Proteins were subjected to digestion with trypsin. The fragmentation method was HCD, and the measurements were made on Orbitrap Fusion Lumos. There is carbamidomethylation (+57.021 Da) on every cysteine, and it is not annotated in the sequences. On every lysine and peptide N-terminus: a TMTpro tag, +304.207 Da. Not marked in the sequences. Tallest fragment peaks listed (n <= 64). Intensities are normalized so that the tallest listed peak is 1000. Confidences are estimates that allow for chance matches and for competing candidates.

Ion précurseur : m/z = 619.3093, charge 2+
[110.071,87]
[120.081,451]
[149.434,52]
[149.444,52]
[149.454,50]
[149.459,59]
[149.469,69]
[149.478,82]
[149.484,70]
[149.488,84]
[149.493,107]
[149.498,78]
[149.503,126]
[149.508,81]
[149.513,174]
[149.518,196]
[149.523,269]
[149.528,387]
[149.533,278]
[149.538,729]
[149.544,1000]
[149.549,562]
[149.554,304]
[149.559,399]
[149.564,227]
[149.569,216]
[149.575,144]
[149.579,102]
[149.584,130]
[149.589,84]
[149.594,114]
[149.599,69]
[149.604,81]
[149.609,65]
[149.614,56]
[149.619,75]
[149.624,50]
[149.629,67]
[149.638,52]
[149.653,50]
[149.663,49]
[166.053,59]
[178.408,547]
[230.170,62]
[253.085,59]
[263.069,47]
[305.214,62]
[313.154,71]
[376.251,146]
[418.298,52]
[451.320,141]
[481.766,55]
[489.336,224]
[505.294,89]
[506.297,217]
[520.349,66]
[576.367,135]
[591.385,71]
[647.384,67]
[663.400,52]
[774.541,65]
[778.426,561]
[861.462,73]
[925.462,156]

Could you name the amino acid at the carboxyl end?
F = phenylalanine.

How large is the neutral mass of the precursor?
Neutral mass = 2 × (m/z − 1.00728) = 1236.604 Da.

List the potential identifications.
AISSDM(+15.99)FF (firm)

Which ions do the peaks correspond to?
{"120.08": "imm. F", "305.21": "tag ion", "313.15": "y2", "376.25": "b1", "489.34": "b2", "576.37": "b3", "663.40": "b4", "778.43": "b5", "861.46": "b6-CH4SO", "925.46": "b6"}

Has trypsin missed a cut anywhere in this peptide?
No missed sites.